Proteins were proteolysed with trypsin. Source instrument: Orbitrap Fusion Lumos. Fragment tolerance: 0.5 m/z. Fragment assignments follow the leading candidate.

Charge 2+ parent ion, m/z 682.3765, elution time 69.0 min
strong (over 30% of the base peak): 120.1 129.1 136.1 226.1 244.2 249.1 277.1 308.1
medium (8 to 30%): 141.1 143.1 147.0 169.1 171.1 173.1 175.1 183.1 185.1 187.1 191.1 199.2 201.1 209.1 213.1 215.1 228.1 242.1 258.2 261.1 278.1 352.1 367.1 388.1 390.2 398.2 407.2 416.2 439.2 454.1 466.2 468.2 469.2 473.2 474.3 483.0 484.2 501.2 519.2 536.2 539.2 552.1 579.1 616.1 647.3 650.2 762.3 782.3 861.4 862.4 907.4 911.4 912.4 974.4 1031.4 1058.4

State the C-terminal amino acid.
Lysine (K).

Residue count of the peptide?
Residues: 11.

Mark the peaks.
mz,ion
147.0,y1
519.2,y4
647.3,y5
762.3,y6
861.4,y7
974.4,y8
277.1,b2
129.1,y1-H2O
501.2,y4-H2O
249.1,a2
390.2,y3 or b3
136.1,imm. Y
862.4,y7 isotope

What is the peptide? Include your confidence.
* LYLIVDKENEK, probability 99%

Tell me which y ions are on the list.
y1, y4, y5, y6, y7 and y8.

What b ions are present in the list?
b2.